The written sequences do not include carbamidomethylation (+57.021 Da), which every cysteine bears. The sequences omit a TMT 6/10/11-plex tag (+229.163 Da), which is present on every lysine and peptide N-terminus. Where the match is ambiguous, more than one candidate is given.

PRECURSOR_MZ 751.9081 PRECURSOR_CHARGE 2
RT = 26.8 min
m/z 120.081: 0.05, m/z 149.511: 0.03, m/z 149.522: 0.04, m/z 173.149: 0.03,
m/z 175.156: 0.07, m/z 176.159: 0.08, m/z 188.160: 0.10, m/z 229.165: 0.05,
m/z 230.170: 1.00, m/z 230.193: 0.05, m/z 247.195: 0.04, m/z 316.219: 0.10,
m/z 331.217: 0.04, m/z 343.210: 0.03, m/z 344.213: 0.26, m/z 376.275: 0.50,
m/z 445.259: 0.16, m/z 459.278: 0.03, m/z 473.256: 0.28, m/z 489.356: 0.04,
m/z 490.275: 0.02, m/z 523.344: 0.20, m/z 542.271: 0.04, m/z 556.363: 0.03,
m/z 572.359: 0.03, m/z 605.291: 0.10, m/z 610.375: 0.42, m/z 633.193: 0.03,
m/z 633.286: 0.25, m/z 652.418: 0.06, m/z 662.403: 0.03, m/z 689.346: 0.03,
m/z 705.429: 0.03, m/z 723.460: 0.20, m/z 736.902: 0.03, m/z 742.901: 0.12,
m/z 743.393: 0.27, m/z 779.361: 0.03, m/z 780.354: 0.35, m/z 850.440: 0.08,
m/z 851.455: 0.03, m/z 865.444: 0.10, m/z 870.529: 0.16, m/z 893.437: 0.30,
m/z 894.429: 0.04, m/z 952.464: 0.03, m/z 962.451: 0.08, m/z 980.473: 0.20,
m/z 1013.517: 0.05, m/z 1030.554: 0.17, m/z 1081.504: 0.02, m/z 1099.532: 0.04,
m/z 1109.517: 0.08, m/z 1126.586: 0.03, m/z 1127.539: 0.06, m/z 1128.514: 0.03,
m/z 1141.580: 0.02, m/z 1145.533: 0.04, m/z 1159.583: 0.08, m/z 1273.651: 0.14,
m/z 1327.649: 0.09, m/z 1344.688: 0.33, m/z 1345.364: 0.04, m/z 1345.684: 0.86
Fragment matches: 376.275 y1 +K, 523.344 y2 +F, 610.375 y3 +S, 723.460 y4 +L, 870.529 y5 +F, 1030.554 y6 +C, 344.213 b1 +N, 473.256 b2 +E, 633.286 b3 +C, 780.354 b4 +F, 893.437 b5 +L, 980.473 b6 +S, 1127.539 b7 +F, 1141.580 y7-18, 962.451 b6-18, 316.219 a1, 445.259 a2, 605.291 a3, 865.444 a5, 742.901 prec-18^2+, 743.393 prec-17^2+, 120.081 imm F, 230.170 whole tag
Peptide call: NECFLSFK
Confidence in the match: very strong
Modified residues: only the fixed ones; Bonds covered: 7 of 7; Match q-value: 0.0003; Neutral mass: 1501.802 Da

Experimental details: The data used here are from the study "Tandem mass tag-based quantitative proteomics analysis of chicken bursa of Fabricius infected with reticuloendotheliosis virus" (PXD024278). The sample was obtained from Gallus gallus. Sample conditions: strain: specific-pathogen-free chicken; material: bursa of Fabricius; fraction: 8. The digestion used trypsin. Note that the data were acquired on Q Exactive Plus with HCD fragmentation.